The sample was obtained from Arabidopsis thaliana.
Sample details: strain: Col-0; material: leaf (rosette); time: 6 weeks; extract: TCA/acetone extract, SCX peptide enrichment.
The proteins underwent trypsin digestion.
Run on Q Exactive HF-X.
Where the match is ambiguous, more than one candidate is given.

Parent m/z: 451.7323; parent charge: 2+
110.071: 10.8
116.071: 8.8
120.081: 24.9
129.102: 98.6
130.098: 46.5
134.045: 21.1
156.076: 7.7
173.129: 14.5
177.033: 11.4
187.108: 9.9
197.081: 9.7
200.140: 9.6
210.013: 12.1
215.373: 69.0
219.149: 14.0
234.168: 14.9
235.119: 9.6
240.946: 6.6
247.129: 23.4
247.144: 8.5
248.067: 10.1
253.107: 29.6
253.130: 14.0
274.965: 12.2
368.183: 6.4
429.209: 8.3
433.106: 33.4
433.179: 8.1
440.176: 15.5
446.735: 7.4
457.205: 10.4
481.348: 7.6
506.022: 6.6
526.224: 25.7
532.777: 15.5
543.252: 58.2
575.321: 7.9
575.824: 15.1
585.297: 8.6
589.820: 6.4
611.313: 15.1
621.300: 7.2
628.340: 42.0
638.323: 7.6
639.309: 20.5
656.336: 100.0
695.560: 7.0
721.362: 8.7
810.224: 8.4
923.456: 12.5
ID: none found
Precursor neutral mass: 901.450 Da